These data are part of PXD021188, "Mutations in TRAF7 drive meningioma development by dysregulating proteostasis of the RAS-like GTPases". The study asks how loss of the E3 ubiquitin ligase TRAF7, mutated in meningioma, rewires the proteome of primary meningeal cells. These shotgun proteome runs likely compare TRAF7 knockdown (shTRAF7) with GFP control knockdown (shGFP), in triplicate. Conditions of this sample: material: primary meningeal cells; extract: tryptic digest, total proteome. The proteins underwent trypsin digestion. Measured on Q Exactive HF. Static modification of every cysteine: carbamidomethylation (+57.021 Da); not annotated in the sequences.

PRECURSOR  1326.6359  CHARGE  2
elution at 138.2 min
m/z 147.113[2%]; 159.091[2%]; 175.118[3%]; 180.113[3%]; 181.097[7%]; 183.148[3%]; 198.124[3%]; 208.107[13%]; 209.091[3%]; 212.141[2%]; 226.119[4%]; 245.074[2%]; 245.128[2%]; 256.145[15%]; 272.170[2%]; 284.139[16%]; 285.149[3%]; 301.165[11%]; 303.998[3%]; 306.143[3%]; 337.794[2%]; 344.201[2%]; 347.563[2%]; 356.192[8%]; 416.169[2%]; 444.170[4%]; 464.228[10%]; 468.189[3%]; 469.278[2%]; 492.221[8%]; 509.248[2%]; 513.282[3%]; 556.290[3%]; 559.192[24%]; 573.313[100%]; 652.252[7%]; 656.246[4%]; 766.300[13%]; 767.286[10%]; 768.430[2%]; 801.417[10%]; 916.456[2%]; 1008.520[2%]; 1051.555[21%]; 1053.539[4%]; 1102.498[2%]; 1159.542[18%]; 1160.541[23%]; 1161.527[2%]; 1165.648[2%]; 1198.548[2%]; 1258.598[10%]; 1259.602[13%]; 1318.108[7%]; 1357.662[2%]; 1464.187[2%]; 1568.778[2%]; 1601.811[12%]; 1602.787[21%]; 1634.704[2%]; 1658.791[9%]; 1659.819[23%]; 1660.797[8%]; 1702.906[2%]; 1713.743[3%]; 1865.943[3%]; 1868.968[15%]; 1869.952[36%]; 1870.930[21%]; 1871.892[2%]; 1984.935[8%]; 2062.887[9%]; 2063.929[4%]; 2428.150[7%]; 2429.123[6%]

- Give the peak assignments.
  y1 +R 175.118, y2 +P 272.170, y5 +PFG 573.313, y7 +LD 801.417, y8 +D 916.456, y10 +GE 1102.498, y11 +G 1159.542, y12 +V 1258.598, y13 +V 1357.662, y15 +PF 1601.811, y16 +G 1658.791, y18 +PL 1868.968, b2 +QP 226.119, b4 +PW 509.248, y5-NH3 556.290, b2-H2O 208.107, b2-NH3 209.091, b3-NH3 306.143, b4-NH3 492.221, b5-NH3 652.252, b6-H2O 766.300, b6-NH3 767.286, b19-NH3 2062.887, a2 198.124, prec-NH3++ 1318.108, int. ED 245.074, int. PF 245.128, int. PW-CO 256.145, int. PW 284.139, int. PWC 444.170, int. PWCD 559.192, int. PPWCD 656.246, W immonium 159.091, y11 iso1 1160.541, y12 iso1 1259.602

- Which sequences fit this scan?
  1. QPPWCDPLGPFVVGGEDLDPFGPR	0.99